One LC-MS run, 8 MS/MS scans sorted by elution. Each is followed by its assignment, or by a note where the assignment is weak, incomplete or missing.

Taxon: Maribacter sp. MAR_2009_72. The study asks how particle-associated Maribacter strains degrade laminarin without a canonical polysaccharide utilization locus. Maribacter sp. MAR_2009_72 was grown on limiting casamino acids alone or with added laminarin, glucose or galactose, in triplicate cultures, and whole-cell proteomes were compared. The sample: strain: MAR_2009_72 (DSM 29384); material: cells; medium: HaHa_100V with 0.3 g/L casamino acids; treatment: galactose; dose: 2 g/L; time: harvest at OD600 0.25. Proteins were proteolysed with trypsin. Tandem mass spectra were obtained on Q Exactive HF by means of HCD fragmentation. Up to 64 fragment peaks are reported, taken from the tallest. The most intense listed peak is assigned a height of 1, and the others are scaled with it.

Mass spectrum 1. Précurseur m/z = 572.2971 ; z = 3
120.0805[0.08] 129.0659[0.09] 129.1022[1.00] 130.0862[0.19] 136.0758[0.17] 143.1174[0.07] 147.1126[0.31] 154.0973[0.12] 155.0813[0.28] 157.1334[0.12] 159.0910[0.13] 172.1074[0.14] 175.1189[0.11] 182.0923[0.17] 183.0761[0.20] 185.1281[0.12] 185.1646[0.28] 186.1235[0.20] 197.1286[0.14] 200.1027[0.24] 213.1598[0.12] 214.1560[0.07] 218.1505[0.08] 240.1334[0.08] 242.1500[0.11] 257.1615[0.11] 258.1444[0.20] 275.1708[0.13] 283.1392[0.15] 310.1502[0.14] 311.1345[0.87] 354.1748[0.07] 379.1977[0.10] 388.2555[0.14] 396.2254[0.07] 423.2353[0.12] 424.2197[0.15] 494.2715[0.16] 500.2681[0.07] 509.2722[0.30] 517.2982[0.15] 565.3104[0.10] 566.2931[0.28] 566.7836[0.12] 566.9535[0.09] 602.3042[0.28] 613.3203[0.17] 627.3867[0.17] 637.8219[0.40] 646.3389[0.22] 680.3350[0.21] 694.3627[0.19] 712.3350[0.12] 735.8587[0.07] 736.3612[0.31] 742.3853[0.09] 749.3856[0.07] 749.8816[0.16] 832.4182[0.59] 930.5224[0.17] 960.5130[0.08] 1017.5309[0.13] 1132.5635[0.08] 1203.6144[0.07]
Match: no confident match

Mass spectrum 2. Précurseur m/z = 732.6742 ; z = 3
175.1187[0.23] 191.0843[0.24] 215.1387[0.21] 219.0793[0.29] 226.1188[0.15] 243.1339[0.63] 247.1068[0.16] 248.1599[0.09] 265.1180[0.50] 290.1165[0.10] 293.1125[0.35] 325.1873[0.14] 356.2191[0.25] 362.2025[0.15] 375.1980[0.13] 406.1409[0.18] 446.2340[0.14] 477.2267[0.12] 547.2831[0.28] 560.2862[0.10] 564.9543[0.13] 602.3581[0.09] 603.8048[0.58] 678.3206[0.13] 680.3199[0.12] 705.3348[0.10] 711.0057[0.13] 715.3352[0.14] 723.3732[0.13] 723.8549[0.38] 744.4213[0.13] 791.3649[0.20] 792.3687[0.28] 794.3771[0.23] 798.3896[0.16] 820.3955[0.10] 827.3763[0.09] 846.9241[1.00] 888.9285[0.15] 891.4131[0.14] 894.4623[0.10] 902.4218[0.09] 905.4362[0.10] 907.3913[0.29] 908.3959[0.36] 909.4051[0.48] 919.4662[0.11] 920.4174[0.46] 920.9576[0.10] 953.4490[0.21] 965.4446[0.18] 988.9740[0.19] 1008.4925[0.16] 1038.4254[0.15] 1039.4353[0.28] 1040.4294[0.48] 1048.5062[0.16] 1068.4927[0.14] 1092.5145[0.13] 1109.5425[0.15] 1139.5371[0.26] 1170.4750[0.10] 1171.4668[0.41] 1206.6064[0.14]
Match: M(ox)AAEGKWDELKEWQDNTK picked at isotope +1 (99%)
Intensity explained: 23%
Explained peaks: a2 191.0843 | b2 219.0793 | b3-CH4SO 226.1188 | y2 248.1599 | b3 290.1165 | y3 362.2025 | y4 477.2267 | p-CH4SO+++ 711.0057 | y6 791.3649 | y6 iso1 792.3687 | y14++ 888.9285 | b15-H2O++ 908.3959 | y7 920.4174 | y15++ 953.4490 | y16++ 988.9740 | y8 1048.5062

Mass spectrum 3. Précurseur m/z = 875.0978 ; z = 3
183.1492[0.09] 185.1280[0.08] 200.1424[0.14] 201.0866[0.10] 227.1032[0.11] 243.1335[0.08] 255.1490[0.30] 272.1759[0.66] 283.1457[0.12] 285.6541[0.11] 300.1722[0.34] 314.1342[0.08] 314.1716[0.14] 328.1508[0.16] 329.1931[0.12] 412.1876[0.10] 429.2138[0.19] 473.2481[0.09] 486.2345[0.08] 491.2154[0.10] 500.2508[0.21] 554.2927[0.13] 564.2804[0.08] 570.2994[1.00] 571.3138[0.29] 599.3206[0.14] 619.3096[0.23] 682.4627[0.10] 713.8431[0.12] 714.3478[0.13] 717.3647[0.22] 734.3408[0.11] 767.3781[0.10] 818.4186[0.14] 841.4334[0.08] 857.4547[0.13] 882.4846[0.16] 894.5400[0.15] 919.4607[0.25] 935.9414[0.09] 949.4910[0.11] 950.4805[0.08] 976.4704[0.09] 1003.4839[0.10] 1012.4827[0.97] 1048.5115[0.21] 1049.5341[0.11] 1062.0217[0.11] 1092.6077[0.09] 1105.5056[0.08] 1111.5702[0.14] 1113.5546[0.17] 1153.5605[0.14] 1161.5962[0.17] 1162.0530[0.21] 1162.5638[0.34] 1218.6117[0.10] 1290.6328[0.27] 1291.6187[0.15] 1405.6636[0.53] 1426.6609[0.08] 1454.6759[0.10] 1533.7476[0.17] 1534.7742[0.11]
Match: WLEAVPETYKN(deam)EIETTFPGSPGR picked at isotope +1 (90%)
Intensity explained: 68%
Explained peaks: internal-EA 201.0866 | internal-PE 227.1032 | internal-LE 243.1335 | a2 272.1759 | y6++ 285.6541 | b2 300.1722 | internal-LEA 314.1716 | internal-PET 328.1508 | y3 329.1931 | b3 429.2138 | y5 473.2481 | internal-PETY 491.2154 | b4 500.2508 | y6 570.2994 | b5 599.3206 | internal-PETYK 619.3096 | y7 717.3647 | internal-PETYKN(deam) 734.3408 | y14++ 767.3781 | y8 818.4186 | y9 919.4607 | y18-H2O++ 1003.4839 | y18++ 1012.4827 | y10 1048.5115 | y19++ 1062.0217 | y21-NH3++ 1153.5605 | y11 1161.5962 | y21++ 1162.0530 | y21++ iso1 1162.5638 | y22++ 1218.6117 | y12 1290.6328 | y13 1405.6636 | y14 1533.7476

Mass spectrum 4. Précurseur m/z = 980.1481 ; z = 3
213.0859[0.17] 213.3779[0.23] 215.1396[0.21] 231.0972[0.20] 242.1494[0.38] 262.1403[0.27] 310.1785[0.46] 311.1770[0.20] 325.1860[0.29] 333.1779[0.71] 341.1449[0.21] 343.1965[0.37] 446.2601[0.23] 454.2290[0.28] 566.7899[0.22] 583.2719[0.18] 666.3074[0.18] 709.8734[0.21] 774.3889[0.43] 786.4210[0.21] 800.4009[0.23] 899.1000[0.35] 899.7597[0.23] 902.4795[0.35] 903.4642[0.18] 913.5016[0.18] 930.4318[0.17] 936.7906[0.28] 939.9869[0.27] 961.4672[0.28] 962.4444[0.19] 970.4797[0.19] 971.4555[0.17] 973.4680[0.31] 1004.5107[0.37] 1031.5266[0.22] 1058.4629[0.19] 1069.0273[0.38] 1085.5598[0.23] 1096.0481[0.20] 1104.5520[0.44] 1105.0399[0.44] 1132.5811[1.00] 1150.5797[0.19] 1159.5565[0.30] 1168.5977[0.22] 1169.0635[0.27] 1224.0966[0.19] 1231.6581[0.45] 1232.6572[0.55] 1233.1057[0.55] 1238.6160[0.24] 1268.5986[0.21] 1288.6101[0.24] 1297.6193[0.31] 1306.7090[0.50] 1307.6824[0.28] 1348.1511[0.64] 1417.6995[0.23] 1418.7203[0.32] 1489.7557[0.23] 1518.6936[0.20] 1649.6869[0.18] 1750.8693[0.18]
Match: GALTEEQAEEKFN(deam)AWVTEKEQAIADK picked at isotope +2 (90%)
Intensity explained: 62%
Explained peaks: internal-TE-H2O 213.0859 | internal-LT 215.1396 | internal-TE 231.0972 | b3 242.1494 | y2 262.1403 | b4-H2O 325.1860 | y3 333.1779 | b4 343.1965 | y4 446.2601 | b5-H2O 454.2290 | y10++ 566.7899 | b6-H2O 583.2719 | y7 774.3889 | y23+++ 899.1000 | y8 902.4795 | y24+++ 936.7906 | y16++ 939.9869 | p-H2O+++ 973.4680 | y17++ 1004.5107 | y9 1031.5266 | b10 1058.4629 | y18++ 1069.0273 | y19-NH3++ 1096.0481 | y19++ 1104.5520 | y10 1132.5811 | y20-H2O++ 1159.5565 | y21-H2O++ 1224.0966 | y11 1231.6581 | y11 iso1 1232.6572 | y21++ 1233.1057 | y22-H2O++ 1288.6101 | y22++ 1297.6193 | y23++ 1348.1511 | y15 1750.8693

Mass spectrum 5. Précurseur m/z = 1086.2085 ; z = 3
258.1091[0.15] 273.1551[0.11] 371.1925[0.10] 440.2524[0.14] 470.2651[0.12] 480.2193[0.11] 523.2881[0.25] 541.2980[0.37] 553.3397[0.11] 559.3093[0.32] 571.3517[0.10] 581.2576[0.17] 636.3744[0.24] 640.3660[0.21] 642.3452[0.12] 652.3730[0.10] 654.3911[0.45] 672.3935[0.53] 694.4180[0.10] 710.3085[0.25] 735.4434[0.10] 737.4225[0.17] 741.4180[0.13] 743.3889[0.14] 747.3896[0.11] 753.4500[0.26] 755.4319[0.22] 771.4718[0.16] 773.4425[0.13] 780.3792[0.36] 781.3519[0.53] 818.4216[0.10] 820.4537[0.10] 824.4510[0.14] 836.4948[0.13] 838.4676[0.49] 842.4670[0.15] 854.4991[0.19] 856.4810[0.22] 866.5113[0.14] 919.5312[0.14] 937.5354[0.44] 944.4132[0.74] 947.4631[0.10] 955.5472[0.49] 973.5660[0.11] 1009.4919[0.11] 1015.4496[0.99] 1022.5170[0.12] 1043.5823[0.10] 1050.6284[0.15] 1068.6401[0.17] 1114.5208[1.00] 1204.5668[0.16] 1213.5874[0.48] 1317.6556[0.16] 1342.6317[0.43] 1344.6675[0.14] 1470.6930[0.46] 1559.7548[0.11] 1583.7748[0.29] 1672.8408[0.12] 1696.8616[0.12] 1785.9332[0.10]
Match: FMSGKPVAEQEIGNALLQEVVAYAETSMSR picked at isotope +1 (99%)
Intensity explained: 48%
Explained peaks: internal-EQ 258.1091 | internal-SGK 273.1551 | internal-QEI 371.1925 | internal-LQEV 470.2651 | y4 480.2193 | y6 710.3085 | b7 747.3896 | b15++ 780.3792 | y7 781.3519 | b8 818.4216 | y8 944.4132 | b9 947.4631 | y9 1015.4496 | y10 1114.5208 | b11 1204.5668 | y11 1213.5874 | b12 1317.6556 | y12 1342.6317 | y25-NH3++ 1344.6675 | y13 1470.6930 | b15 1559.7548 | y14 1583.7748 | b16 1672.8408 | y15 1696.8616 | b17 1785.9332

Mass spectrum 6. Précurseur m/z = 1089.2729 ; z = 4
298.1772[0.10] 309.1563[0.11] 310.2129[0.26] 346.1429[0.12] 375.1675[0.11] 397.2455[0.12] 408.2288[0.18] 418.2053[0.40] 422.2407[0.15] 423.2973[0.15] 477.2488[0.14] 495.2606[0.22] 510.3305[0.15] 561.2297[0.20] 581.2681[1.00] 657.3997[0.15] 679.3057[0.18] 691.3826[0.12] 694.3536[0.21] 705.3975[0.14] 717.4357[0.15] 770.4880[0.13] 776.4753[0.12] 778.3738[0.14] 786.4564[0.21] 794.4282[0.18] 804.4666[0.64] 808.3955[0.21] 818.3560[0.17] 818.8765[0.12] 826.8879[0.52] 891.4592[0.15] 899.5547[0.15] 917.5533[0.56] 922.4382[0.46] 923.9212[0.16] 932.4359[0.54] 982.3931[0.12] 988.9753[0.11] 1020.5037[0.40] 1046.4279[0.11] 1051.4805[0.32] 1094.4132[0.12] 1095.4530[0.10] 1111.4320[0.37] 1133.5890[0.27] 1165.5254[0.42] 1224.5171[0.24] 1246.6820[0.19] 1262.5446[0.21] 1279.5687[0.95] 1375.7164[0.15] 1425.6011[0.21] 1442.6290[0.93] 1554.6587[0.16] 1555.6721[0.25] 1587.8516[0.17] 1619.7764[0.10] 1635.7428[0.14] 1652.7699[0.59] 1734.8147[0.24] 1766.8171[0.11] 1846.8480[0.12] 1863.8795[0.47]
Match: FFLSPLVLPYNADGSYNEFGGSLPNPLYNNENNIYENR picked at isotope +2 (85%); else FFLSPLVLPYN(deam)ADGSYNEFGGSLPNPLYNNENNIYENR picked at isotope +1 (5%); else FFLSPLVLPYNADGSYN(deam)EFGGSLPNPLYNNENNIYENR picked at isotope +1 (5%)
The 1 Da shift has two readings: isotope or deamidation.
Intensity explained: 70%
Explained peaks for the first candidate: internal-LSP 298.1772 | internal-PNP 309.1563 | internal-PLV 310.2129 | internal-PYN 375.1675 | internal-SPLV 397.2455 | b3 408.2288 | y3 418.2053 | internal-LPNP 422.2407 | internal-PLVL 423.2973 | b4-H2O 477.2488 | b4 495.2606 | internal-PYNAD 561.2297 | y4 581.2681 | y5 694.3536 | b6 705.3975 | a7 776.4753 | b7-H2O 786.4564 | b7 804.4666 | y6 808.3955 | y13++ 826.8879 | b8 917.5533 | y7 922.4382 | y15-NH3++ 923.9212 | y15++ 932.4359 | y16++ 988.9753 | y8 1051.4805 | y9 1165.5254 | y10-NH3 1262.5446 | y10 1279.5687 | y11-NH3 1425.6011 | y11 1442.6290 | y13-NH3 1635.7428 | y13 1652.7699 | y14 1766.8171 | y15-NH3 1846.8480 | y15 1863.8795

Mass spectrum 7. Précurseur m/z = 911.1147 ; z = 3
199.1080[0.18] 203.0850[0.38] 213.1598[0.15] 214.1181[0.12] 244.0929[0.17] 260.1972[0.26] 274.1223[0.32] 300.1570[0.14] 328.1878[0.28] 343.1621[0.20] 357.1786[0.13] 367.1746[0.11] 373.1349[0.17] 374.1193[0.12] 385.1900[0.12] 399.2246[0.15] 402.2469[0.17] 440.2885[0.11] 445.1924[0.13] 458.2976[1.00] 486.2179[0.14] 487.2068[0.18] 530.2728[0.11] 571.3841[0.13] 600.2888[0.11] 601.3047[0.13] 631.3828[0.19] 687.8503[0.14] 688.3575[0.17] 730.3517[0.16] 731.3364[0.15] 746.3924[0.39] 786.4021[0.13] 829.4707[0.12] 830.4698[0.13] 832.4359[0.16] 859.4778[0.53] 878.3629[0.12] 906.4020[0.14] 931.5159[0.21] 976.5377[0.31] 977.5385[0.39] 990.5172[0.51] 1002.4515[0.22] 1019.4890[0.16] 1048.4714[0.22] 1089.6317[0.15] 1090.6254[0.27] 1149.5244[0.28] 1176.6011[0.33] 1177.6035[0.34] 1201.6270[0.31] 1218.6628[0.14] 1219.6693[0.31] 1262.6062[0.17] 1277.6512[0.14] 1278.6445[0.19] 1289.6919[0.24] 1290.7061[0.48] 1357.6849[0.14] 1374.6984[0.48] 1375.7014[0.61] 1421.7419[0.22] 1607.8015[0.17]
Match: AMAFLNEELFSTPTWMLDEEILK picked at isotope +3 (99%)
Intensity explained: 45%
Explained peaks: b2 203.0850 | y2 260.1972 | b3 274.1223 | internal-TPT 300.1570 | internal-LNE 357.1786 | internal-PTW-H2O 367.1746 | internal-NEE 373.1349 | internal-DEE 374.1193 | internal-PTW 385.1900 | internal-LNEE 486.2179 | internal-LDEE 487.2068 | y11++ 687.8503 | y11++ iso1 688.3575 | y6 746.3924 | y7 859.4778 | b8 906.4020 | y8 990.5172 | b9-NH3 1002.4515 | b9 1019.4890 | b10-NH3 1149.5244 | y9 1176.6011 | y9 iso1 1177.6035 | y10 1277.6512 | y10 iso1 1278.6445 | y11 1374.6984 | y11 iso1 1375.7014

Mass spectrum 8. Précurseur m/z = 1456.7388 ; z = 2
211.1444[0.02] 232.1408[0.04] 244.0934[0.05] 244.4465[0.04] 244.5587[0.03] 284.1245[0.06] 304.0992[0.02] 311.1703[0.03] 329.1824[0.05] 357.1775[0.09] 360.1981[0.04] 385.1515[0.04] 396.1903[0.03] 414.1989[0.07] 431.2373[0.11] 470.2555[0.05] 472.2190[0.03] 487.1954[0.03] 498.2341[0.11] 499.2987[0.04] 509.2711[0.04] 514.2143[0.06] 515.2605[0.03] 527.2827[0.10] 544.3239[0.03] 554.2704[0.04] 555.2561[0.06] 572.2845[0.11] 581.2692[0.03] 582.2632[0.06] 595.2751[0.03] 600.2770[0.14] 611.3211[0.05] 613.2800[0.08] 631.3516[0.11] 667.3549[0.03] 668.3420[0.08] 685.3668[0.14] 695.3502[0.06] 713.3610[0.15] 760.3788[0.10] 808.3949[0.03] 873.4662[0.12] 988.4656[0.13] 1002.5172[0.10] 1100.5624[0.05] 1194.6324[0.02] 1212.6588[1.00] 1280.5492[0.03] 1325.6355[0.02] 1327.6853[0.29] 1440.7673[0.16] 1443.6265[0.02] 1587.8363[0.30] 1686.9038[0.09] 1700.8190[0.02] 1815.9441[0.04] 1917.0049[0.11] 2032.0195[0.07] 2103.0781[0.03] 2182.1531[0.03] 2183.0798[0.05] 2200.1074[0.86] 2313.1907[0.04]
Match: VGWNGAIPADNEVFLDPIELESLAQGR picked at isotope +2 (70%); else VGWN(deam)GAIPADNEVFLDPIELESLAQGR picked at isotope +1 (25%); else VGWNGAIPADN(deam)EVFLDPIELESLAQGR picked at isotope +1 (5%)
The 1 Da shift has two readings: isotope or deamidation.
Explained peaks for the first candidate: internal-IP 211.1444 | y2 232.1408 | internal-NE 244.0934 | internal-PAD 284.1245 | y3 360.1981 | y4 431.2373 | y5 544.3239 | y6 631.3516 | y9 1002.5172 | y11 1212.6588 | y12 1327.6853 | y13 1440.7673 | y14 1587.8363 | y15 1686.9038 | y16 1815.9441